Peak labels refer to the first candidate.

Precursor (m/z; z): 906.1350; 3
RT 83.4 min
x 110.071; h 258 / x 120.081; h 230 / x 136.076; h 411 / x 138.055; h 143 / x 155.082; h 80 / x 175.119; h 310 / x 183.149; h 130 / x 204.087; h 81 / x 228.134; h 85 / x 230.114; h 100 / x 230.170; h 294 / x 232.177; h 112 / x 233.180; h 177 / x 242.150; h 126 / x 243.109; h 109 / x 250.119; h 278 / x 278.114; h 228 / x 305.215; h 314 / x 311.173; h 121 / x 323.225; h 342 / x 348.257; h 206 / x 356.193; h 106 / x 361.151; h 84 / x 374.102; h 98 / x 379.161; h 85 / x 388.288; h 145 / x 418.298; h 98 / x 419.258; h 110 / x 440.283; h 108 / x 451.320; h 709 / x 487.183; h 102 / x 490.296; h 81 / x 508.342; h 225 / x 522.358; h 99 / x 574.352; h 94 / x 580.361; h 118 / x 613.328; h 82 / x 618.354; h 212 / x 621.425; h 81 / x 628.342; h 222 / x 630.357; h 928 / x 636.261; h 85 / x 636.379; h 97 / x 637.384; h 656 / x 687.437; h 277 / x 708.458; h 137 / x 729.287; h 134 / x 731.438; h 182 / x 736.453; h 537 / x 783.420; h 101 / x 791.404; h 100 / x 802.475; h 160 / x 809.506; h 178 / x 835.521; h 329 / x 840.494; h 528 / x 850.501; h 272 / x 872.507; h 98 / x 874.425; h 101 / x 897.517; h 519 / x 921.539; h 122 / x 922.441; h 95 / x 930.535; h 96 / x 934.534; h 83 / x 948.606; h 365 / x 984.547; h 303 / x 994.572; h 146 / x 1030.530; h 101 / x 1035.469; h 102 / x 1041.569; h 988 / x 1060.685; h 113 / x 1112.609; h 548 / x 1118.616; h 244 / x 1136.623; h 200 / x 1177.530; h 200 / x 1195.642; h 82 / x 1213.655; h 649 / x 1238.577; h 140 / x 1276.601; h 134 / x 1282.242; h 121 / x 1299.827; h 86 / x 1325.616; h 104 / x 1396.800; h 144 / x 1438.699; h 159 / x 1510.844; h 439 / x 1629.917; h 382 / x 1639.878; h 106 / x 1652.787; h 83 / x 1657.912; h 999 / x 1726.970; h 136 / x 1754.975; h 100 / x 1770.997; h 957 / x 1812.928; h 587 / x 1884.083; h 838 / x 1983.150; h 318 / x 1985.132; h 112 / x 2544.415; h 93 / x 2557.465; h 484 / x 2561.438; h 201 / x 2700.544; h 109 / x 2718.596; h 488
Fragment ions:
y1 +R	175.119
y6	630.357
y8 +PI	840.494
y9 +G	897.517
y10 +S	984.547
y11 +G	1041.569
y12 +A	1112.609
y13 +T	1213.655
b2 +NY	278.114
b3 +T	379.161
b5 +QE	636.261
b10	1035.469
y6-NH3	613.328
y13-H2O	1195.642
b3-H2O	361.151
a2	250.119
TAG internal	230.114
LGA internal	242.150
LQN internal	356.193
immonium Y	136.076
Hits:
  NYTQEASLGALQNLTAGSGPIPTSVAR, probability 0.99
Molecular formula: C116H190N34O41 | Theoretical neutral mass: 2715.3828 Da | Precursor error: +0.1 ppm | Bond coverage: 12 of 26 | Taxon: Rattus norvegicus | Observed mass: 2715.383 Da | Stretches of unproven order: N1-Y2, Q4-E5, A6-A10, L11-L14, P20-I21, P22-A26

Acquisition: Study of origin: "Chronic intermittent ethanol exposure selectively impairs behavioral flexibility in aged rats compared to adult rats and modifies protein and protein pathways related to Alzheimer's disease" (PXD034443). Taxon: Rattus norvegicus. Sample conditions: material: hippocampus; time: aged (70 weeks old at start); tmt mix: ethanol gavage and water gavage rats; fraction: 22. Proteolysis was carried out with trypsin. The spectra were recorded on Q Exactive HF.